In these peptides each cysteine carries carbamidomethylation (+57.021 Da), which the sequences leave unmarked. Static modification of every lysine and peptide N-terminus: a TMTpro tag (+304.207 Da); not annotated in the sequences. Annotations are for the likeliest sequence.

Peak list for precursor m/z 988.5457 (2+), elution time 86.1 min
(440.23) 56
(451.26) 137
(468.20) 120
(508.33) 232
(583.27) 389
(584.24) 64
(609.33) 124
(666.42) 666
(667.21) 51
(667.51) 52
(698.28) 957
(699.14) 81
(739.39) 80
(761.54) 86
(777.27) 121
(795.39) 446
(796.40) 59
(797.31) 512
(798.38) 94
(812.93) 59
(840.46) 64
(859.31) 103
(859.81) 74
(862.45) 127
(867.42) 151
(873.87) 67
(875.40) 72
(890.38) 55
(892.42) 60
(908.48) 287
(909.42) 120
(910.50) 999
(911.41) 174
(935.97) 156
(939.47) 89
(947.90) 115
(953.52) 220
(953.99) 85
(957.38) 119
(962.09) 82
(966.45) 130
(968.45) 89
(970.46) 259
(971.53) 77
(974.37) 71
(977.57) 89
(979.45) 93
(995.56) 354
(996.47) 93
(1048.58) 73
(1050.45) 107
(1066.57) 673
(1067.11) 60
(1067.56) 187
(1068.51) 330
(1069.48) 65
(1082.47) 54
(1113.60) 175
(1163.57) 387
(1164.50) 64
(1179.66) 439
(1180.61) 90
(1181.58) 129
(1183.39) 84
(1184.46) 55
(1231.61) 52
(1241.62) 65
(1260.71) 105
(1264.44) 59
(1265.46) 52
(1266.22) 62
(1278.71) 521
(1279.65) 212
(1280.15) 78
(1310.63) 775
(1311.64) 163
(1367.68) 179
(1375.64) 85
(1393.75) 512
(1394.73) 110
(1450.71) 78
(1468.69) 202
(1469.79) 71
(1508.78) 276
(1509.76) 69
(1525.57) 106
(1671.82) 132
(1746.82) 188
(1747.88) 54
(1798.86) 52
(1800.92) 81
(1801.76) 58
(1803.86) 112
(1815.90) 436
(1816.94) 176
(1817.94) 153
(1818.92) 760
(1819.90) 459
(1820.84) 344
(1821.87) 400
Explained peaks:
910.50 b5
698.28 b3
1310.63 b9
1066.57 y8
666.42 y4
1278.71 y10
797.31 b4
1393.75 y11
795.39 y5
1179.66 y9
583.27 b2
1163.57 b8-H2O
995.56 y7
1068.51 b7
908.48 y6
1508.78 y12
508.33 y2
953.52 a6
1279.65 y10 iso1
1468.69 b11
1367.68 b10
911.41 b5 iso1
1311.64 b9 iso1
451.26 y1
1181.58 b8
609.33 y3
468.20 b1
909.42 y6 iso1
1394.73 y11 iso1
1050.45 b7-H2O
1260.71 y10-H2O
798.38 b4 iso1
996.47 y7 iso1
979.45 prec-H2O 2+
1180.61 y9 iso1
699.14 b3 iso1
1450.71 b11-H2O
1048.58 y8-H2O
1469.79 b11 iso1
1509.76 y12 iso1
1069.48 b7 iso1
584.24 b2 iso1
1164.50 b8-H2O iso1
892.42 b5-H2O
796.40 y5 iso1
440.23 a1
Shortlist:
- YDDVLASLEGTGK: 99%
Modified residues: only the fixed ones
Elemental formula: C75[13C]14H144N16[15N]4O29
Calculated monoisotopic mass: 1975.0759 Da
Mass error: +0.5 ppm
Matched intensity: 63%
Bonds covered: 12 of 12
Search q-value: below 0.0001
Protein match: Putative lipoprotein (KY5_6204c, A0A291QI07)
Location: 137-149
Species: Streptomyces formicae
Stretches of unproven order: none

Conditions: The origin of the sample is Streptomyces formicae. Sample details: material: whole-cell biomass; medium: SFM agar; time: 5 days growth. The protease used was trypsin. Instrument = Orbitrap Eclipse; fragmentation = CID. The fragment scans are low resolution (about ±0.5 m/z).